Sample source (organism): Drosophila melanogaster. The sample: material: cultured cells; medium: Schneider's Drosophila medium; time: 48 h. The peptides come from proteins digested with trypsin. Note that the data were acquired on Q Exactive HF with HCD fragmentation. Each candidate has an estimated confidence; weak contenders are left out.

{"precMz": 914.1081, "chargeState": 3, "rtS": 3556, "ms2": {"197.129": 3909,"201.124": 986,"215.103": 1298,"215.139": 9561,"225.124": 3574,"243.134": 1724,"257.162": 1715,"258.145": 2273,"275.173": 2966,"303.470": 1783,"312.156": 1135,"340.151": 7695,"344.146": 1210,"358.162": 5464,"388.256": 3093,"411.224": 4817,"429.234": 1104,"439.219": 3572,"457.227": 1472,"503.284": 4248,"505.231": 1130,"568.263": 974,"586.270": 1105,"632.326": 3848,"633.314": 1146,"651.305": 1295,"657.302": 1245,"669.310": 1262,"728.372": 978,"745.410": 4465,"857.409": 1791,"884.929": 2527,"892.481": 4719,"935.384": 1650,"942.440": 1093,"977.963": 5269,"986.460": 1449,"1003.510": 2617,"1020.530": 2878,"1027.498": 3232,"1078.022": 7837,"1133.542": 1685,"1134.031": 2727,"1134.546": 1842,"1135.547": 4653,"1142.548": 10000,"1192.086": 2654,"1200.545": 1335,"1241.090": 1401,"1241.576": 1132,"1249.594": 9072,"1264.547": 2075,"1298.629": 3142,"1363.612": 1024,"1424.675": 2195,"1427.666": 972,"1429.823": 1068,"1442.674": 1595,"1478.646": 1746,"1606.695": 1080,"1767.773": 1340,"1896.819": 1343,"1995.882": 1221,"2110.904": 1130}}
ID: Q[Deamidated]IDVETVADRNAEYDQFLEDIQK (99%)
Molecular formula: C118H182N30O45; Monoisotopic mass: 2739.2875 Da; Precursor error: +5.4 ppm; Intensity explained: 80%; Backbone bonds with an ion: 18 of 22; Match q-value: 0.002; Observed mass: 2739.302 Da; Residues whose order the peaks leave open: Q1-I2, R10-A12, Q22-K23
Assigned peaks: internal-TV 201.12, internal-DV 215.10, a2 215.14, b2-H2O 225.12, b2 243.13, y2-H2O 257.16, y2-NH3 258.15, y2 275.17, b3-H2O 340.15, internal-DVE 344.15, b3 358.16, y3 388.26, a4 429.23, b4-H2O 439.22, b4 457.23, y4 503.28, internal-FLED 505.23, b5-H2O 568.26, b5 586.27, y5 632.33, b6-H2O 669.31, y6-NH3 728.37, y6 745.41, y14 2+ 884.93, y7 892.48, y15 2+ 942.44, y16 2+ 977.96, y8-NH3 1003.51, y8 1020.53, y17 2+ 1027.50, y18 2+ 1078.02, y19-H2O 2+ 1133.54, y19-NH3 2+ 1134.03, y9 1135.55, y19 2+ 1142.55, y20 2+ 1192.09, y21-NH3 2+ 1241.09, y21 2+ 1249.59, y10 1298.63, b13-H2O 1424.68, y11 1427.67, b13 1442.67, b17 1995.88